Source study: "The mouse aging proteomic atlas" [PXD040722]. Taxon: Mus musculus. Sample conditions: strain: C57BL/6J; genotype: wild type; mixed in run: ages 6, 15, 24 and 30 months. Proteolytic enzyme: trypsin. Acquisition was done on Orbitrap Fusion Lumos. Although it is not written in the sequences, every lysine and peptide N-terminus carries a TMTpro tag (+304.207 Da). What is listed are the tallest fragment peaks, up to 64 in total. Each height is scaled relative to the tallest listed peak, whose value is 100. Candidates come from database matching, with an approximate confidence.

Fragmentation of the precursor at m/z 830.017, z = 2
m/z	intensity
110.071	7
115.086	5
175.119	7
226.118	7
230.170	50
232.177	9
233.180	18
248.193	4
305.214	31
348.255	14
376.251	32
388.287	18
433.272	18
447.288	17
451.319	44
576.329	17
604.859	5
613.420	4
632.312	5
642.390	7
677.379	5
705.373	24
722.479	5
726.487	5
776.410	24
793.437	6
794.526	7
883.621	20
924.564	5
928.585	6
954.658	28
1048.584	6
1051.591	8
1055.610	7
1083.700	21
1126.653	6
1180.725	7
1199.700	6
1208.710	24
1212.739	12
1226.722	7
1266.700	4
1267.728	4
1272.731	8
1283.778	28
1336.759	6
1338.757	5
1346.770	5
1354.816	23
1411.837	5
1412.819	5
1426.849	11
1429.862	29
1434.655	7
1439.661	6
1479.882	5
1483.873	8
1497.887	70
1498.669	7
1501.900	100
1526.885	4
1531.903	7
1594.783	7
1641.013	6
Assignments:
451.319	y1 +K
883.621	y2 +K
954.658	y3 +A
1083.700	y4 +E
1212.739	y5 +E
1283.778	y6 +A
642.390	y6 2+
376.251	b1 +A
447.288	b2 +A
576.329	b3 +E
705.373	b4 +E
776.410	b5 +A
1208.710	b6 +K
604.859	b6 2+
348.255	a1
677.379	a4
305.214	cleaved tag
Suggested sequence: AAEEAKK
Posterior probability: 99%
Chemical formula: C55[13C]21H130N12[15N]6O21
Calculated monoisotopic mass: 1658.0185 Da
Cleavages seen: 6 of 6
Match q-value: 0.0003
From protein: Phosphoserine aminotransferase (Psat1, Q99K85)
Protein's organism: Mus musculus
Stretches of unproven order: none